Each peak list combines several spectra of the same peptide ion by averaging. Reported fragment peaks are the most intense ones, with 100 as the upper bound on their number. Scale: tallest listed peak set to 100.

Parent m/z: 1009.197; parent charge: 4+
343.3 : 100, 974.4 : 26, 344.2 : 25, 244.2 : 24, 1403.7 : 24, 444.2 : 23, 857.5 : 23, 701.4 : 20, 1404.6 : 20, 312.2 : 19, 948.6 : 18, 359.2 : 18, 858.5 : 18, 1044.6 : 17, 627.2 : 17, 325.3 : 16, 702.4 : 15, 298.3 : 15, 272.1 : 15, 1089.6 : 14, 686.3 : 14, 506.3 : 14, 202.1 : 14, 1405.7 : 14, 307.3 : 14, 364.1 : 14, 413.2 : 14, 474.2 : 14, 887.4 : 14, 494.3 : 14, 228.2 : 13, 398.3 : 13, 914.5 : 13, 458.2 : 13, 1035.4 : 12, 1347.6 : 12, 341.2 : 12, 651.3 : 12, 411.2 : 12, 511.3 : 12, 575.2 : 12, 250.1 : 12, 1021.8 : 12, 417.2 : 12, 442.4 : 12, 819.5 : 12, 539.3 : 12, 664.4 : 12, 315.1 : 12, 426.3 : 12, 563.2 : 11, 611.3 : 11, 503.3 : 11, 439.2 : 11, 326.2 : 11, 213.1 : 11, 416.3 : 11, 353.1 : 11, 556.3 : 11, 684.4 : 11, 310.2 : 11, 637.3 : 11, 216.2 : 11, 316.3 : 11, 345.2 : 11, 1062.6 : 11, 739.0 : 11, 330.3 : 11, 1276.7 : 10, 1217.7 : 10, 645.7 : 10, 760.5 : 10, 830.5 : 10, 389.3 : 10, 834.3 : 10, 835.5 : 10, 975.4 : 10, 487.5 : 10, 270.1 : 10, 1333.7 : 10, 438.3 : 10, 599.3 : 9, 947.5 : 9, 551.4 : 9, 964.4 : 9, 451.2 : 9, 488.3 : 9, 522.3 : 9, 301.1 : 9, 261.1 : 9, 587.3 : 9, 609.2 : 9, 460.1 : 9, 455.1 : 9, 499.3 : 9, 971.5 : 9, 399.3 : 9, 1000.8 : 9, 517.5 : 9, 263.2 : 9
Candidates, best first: {"FDTAAMSIGALSPEAHEALAEAMN[+0.9840]SIGGNSN[+0.9840]SGEGGEDPAR": "70%", "FDTAAMSIGALSPEAHEALAEAMN[+0.9840]SIGGN[+0.9840]SNSGEGGEDPAR": "15%", "FDTAAMSIGALSPEAHEALAEAMNSIGGN[+0.9840]SN[+0.9840]SGEGGEDPAR": "5%"}
The site of the modification is ambiguous.
Species: Escherichia coli
Matched peaks, taking the likeliest candidate:
* 228.2 = y2-H2O
* 263.2 = b2
* 325.3 = y3-H2O
* 343.3 = y3
* 417.2 = b4-H2O
* 458.2 = y4
* 506.3 = b5
* 587.3 = y5
* 637.3 = b6
* 684.4 = y7-NH3
* 701.4 = y7
* 830.5 = y8
* 887.4 = y9
* 947.5 = b10-H2O
* 974.4 = y10
* 975.4 = y10 M+1
* 1089.6 = y11
* 1347.6 = y14
* 1404.6 = y15
* 1405.7 = y15 M+1

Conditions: Species: Escherichia coli. Fragmentation was done with HCD. Fragment m/z values are accurate only to about 0.5.